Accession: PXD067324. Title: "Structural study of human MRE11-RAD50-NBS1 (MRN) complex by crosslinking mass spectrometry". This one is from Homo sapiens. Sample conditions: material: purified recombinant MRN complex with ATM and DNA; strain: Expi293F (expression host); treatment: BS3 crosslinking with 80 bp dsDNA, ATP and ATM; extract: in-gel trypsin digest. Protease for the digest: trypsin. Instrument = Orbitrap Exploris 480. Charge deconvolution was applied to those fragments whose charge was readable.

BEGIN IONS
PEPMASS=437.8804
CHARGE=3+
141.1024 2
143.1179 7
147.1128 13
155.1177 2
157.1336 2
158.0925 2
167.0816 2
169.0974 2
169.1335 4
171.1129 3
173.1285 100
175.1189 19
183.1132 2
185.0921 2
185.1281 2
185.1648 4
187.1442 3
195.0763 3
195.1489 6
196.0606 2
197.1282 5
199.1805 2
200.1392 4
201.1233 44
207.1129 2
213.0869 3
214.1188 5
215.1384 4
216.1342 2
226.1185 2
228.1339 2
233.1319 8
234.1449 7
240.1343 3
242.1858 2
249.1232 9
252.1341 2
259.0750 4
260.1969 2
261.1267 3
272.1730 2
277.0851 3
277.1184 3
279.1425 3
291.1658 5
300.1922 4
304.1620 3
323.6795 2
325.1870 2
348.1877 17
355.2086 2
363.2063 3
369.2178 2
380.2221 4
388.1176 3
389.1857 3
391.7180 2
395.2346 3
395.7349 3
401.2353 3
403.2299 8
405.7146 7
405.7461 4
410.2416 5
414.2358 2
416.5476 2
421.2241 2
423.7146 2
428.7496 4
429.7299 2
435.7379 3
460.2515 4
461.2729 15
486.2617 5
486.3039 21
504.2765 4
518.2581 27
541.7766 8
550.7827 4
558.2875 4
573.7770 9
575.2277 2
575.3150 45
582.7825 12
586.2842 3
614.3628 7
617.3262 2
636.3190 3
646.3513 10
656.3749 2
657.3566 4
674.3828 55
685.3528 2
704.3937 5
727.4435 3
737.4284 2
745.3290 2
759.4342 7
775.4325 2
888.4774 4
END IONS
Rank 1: FQ(deam)M(ox)ELKDVER
Posterior probability: 0.99
Calculated monoisotopic mass: 1310.6177 Da
Error: +1.3 ppm
Matched intensity: 19%
Cleavages seen: 9 of 9
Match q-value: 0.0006
Source protein: DNA repair protein RAD50 (RAD50, Q92878)
Organism: Homo sapiens
Peak identities: y1-NH3 at 158.0925, y1 at 175.1189, a2 at 249.1232, b2 at 277.1184, y2 at 304.1620, y5++ at 323.6795, y6++ at 380.2221, y3 at 403.2299, precursor-CH4SO+++ at 416.5476, y7-H2O++ at 435.7379, y4 at 518.2581, y9-CH4SO++ at 550.7827, y9-H2O++ at 573.7770, y9++ at 582.7825, y5 at 646.3513, y6 at 759.4342, y7 at 888.4774